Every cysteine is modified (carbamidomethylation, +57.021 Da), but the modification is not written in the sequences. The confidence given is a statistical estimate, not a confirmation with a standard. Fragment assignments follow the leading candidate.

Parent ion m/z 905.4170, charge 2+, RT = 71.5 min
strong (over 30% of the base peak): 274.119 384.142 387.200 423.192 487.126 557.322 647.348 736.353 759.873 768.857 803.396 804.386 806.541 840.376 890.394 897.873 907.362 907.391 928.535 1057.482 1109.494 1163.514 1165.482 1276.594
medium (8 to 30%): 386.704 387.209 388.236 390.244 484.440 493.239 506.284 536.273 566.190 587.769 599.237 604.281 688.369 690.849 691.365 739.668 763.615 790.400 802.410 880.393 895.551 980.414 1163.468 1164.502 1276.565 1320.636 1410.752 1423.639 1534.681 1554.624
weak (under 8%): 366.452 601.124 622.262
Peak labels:
- y5, 557.322
- y6 +M, 688.369
- y7 +N, 802.410
- y10 +DDM, 1163.514
- y11 +I, 1276.594
- y12 +F, 1423.639
- y13^2 +I, 768.857
- b2 +CI, 274.119
- b3 +I, 387.209
- b5 +FI, 647.348
- b13, 1534.681
- y13-H2O^2, 759.873
Likeliest peptide: CIIFIDDMNMPALEK - secure, 99%
Modifications: only the fixed ones; Chemical formula: C79H128N18O24S3; Theoretical neutral mass: 1808.8511 Da; Precursor error: -17.5 ppm; Backbone bonds with an ion: 8 of 14; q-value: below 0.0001; Precursor neutral mass: 1808.819 Da; Order not fixed by the main ion series: C1-I2, D6-M8, P11-L13, E14-K15

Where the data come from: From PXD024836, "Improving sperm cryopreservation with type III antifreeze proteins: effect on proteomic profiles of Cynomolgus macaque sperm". Sample conditions: organism: Macaca fascicularis; material: sperm. For digestion, trypsin was used. The peptides were measured on timsTOF Pro.